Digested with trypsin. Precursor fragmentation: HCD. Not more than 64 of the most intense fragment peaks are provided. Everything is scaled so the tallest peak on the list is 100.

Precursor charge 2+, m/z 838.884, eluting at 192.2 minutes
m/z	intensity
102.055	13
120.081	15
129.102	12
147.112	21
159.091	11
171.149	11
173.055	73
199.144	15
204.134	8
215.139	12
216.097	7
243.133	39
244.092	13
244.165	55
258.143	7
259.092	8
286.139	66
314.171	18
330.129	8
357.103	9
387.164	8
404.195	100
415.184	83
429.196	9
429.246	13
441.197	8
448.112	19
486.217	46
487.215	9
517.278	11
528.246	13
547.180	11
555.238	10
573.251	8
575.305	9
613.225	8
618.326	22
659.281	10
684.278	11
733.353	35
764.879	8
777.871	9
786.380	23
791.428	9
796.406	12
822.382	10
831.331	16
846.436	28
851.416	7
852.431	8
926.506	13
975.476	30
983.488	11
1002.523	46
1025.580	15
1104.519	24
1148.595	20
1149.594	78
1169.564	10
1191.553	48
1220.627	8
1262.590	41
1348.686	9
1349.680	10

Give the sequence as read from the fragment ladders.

The uncharged mass of the precursor at m/z 838.884 (2+) is 1675.753 Da.

y ladder, starting at 19.018 for water plus a proton, read from the C-terminus:
y1 147.112: +128.094 = K
y2 244.165: +97.053 = P
y3 404.195: +160.030 = C(+57.02)
y4 517.278: +113.083 = L/I
y5 618.326: +101.048 = T
y6 733.353: +115.027 = D
y7 846.436: +113.083 = L/I
y8 975.476: +129.040 = E
y9 1104.519: +129.043 = E
y10 1191.553: +87.034 = S
y11 1262.590: +71.037 = A
Final y -> MH+: 414.17 = a gap, not read here

For the b series, read from the N-terminus and start from a proton (1.007):
b ion 173.055: +172.048 = a gap (could be D + G, in either order)
b ion 286.139: +113.084 = L/I
b ion 415.184: +129.045 = E
b ion 486.217: +71.033 = A
b ion 573.251: +87.034 = S
b ion 831.331: +258.080 = a gap consistent with E + E

Sequence with mass gaps: {172.048}LEASEELDTLC[Carbamidomethyl]PK. Leu and Ile weigh the same, so both are written L.

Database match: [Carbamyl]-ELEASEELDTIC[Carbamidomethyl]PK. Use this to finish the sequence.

172.048 Da is [Carbamyl]-E, whose residues add up to 172.048.
The peptide's calculated mass is 1675.761 Da.

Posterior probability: 99%
Ion assignments: imm E 102.055, y1-H2O 129.102, y1 147.112, b1 173.055, internal-TI 215.139, internal-LE 243.133, y2 244.165, a2 258.143, internal-EE 259.092, b2 286.139, internal-LEA 314.171, y3 404.195, b3 415.184, b4 486.217, y4 517.278, b5-H2O 555.238, b5 573.251, y5 618.326, b6-H2O 684.278, y6 733.353, b7 831.331, y7 846.436, y8 975.476, y9 1104.519, y10 1191.553, y11 1262.590